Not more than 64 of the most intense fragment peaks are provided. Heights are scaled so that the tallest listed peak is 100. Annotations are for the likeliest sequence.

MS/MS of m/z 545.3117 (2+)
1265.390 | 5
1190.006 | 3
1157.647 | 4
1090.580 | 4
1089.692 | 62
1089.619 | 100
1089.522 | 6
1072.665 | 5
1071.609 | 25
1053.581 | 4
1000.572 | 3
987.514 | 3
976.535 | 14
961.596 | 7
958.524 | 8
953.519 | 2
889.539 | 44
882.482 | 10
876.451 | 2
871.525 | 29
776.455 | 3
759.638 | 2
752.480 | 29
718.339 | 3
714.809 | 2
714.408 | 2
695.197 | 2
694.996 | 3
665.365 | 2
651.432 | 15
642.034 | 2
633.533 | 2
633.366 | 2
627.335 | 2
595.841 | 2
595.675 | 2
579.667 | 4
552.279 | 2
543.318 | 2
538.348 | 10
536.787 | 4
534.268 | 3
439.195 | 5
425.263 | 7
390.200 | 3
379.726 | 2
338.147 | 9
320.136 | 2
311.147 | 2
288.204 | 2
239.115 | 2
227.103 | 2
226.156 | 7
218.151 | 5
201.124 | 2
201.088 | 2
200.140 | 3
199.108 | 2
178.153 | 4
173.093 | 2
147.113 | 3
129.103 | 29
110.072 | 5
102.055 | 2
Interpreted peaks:
E immonium: 102.055
H immonium: 110.072
a_2: 173.093
b_2: 201.088
y_2: 288.204
b_3-H2O: 320.136
b_3: 338.147
y_3: 425.263
b_4: 439.195
b_5-H2O: 534.268
y_4: 538.348
b_5: 552.279
y_5: 651.432
b_6: 665.365
y_6: 752.480
y_7-H2O: 871.525
y_7: 889.539
b_8: 958.524
y_8-H2O: 1000.572
prec: 1089.619
Top hit: AEHTLLHRL
P(correct): 99%
Runners-up: none close
Formula: C48H80N16O13
Calculated mass: 1088.6091 Da
Precursor error: -0.2 ppm
Taxon: Homo sapiens
Measured neutral mass: 1088.609 Da

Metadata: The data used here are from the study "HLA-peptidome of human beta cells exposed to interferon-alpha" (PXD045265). This sample is of Homo sapiens origin. Sample conditions: strain: ECN90 beta-cell line; material: pancreatic beta cells; treatment: interferon-alpha; fraction: odd HPLC fractions pool. No protease step here; the peptides were measured undigested. Spectra from Q Exactive HF.